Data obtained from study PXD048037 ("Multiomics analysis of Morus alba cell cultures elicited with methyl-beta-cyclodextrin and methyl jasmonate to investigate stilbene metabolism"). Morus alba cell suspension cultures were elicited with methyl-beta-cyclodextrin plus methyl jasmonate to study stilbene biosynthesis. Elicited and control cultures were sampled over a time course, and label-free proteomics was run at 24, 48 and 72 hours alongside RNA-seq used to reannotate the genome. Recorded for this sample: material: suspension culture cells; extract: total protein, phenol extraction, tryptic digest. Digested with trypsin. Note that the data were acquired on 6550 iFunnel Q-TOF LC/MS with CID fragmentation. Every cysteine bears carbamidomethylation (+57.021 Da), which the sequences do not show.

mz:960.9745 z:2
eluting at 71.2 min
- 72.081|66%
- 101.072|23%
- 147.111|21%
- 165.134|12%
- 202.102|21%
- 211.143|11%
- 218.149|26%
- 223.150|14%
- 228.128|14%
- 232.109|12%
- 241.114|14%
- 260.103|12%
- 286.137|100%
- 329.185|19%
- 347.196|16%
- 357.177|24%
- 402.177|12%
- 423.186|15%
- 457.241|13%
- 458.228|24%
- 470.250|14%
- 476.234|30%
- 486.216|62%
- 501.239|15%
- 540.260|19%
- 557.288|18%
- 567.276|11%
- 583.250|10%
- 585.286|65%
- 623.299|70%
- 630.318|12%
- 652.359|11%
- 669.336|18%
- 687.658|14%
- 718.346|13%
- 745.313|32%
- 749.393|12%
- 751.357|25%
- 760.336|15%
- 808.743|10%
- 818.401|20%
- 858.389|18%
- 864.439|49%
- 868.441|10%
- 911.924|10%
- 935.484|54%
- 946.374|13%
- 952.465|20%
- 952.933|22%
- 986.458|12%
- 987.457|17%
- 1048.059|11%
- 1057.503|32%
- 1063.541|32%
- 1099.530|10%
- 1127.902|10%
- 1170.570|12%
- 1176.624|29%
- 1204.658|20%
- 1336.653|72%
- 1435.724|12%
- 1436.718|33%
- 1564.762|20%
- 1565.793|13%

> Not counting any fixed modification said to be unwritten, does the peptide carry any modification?
None.

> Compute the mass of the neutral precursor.
1919.934 Da [(m/z − 1.00728) × 2].

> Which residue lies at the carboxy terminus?
It is lysine (K).

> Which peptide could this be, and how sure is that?
  ADVAEVCIQALQFEEAK, 99%

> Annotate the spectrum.
72.081 imm. V | 101.072 imm. Q | 147.111 y1 | 218.149 y2 | 232.109 internal VC-CO | 260.103 internal VC | 286.137 b3 | 329.185 y3-H2O | 347.196 y3 | 357.177 b4 | 402.177 internal CIQ | 458.228 y4-H2O | 476.234 y4 | 486.216 b5 | 557.288 a6 | 567.276 b6-H2O | 585.286 b6 | 623.299 y5 | 745.313 b7 | 751.357 y6 | 818.401 y14++ | 858.389 b8 | 864.439 y7 | 935.484 y8 | 952.465 parent-NH3++ | 986.458 b9 | 1057.503 b10 | 1063.541 y9 | 1170.570 b11 | 1176.624 y10 | 1336.653 y11 | 1435.724 y12 | 1564.762 y13

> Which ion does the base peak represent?
m/z 286.137 = b3; the first 3 residues (ADV), charge 1+.